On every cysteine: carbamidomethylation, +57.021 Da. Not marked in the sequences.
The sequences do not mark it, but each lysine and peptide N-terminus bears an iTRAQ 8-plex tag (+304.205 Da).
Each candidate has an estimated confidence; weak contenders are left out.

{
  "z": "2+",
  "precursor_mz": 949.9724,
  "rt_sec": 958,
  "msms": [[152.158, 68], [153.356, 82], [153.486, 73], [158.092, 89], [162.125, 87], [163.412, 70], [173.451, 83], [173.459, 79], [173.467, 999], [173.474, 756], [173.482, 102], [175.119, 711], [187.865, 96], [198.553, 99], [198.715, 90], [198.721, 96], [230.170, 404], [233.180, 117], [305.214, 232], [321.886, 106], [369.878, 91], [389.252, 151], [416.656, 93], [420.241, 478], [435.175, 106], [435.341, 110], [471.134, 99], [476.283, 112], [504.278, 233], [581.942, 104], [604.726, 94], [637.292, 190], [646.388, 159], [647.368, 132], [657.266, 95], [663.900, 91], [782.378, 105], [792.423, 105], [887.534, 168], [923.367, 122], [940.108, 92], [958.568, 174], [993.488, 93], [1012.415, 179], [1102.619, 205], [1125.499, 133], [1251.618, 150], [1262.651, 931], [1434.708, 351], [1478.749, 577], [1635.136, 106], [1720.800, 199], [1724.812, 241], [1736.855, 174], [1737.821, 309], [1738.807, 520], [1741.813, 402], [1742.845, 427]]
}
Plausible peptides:
1. CGDCGSALQGISTLR (very high, 99%)
PTMs: only the fixed ones
Monoisotopic mass: 1897.9293 Da
Cleavages seen: 10 of 14
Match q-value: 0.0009
Residues the ladder does not order: G2-D3, G5-S6, G10-I11, T13-L14
Fragment assignments: y12 1262.651; y1 175.119; y14 1434.708; b14 1724.812; cleaved tag 305.214; y11 1102.619; b3 637.292; b7 1012.415; y9 958.568; y8 887.534; y6 646.388; y3 389.252; b8 1125.499; b6-18 923.367; y4 476.283; y1-17 158.092

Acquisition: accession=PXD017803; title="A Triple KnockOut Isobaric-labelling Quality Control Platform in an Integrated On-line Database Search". Species sampled: Saccharomyces cerevisiae. The proteins were cleaved with trypsin. These are HCD spectra.